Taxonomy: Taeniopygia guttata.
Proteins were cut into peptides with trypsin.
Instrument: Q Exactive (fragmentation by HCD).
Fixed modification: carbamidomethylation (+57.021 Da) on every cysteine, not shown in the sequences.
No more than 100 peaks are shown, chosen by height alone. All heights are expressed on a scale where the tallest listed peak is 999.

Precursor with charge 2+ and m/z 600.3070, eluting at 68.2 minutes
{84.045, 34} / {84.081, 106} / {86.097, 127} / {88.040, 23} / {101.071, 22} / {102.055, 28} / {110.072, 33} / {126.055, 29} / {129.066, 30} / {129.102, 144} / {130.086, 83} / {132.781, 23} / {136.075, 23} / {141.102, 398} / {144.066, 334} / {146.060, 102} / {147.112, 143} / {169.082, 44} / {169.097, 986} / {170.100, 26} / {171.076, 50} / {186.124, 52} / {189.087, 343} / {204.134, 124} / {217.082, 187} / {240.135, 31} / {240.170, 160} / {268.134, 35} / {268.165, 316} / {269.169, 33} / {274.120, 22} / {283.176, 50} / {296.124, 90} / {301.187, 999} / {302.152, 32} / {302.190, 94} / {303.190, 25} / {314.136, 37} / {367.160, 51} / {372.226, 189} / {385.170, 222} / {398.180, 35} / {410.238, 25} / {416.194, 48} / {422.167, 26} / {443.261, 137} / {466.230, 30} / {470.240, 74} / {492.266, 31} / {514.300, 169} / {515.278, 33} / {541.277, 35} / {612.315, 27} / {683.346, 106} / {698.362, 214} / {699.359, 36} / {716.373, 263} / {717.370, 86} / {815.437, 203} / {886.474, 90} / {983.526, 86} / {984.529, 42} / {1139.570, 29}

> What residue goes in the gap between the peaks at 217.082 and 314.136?
Observed difference: 97.054. Matching residue: proline (P). Residue mass: 97.053.

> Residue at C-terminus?
K = lysine.

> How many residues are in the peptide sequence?
Peptide length = 12 residues.

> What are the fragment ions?
147.11 (y1); 204.13 (y2); 301.19 (y3); 372.23 (y4); 443.26 (y5); 514.30 (y6); 716.37 (y7); 815.44 (y8); 886.47 (y9); 983.53 (y10); 492.27 (y10²⁺); 217.08 (b2); 314.14 (b3); 385.17 (b4); 129.10 (y1-H2O); 130.09 (y1-NH3); 186.12 (y2-H2O); 283.18 (y3-H2O); 296.12 (b3-H2O); 367.16 (b4-H2O); 466.23 (b5-H2O); 88.04 (a1); 189.09 (a2); 141.10 (internal-PA-CO); 169.10 (internal-PA); 240.14 (internal-AAP); 268.17 (internal-PAV); 274.12 (internal-W[Oxidation]A); 302.15 (internal-VW[Oxidation]); 416.19 (internal-W[Oxidation]AAA); 470.24 (internal-PAVW[Oxidation]); 541.28 (internal-PAVW[Oxidation]A); 612.32 (internal-PAVW[Oxidation]AA); 84.08 (immonium K-NH3); 170.10 (internal-PA+i); 269.17 (internal-PAV+i); 302.19 (y3+i); 303.19 (y3+2i); 717.37 (y7+i); 984.53 (y10+i)

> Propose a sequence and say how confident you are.
DTPAVW[Oxidation]AAAPGK (prob. 90%)

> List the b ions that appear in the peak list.
b2, b3 and b4.

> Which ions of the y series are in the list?
y1, y2, y3, y4, y5, y6, y7, y8, y9 and y10.

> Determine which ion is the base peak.
Peak at m/z 301.187, assigned y3: the last 3 residues (PGK), charge 1+.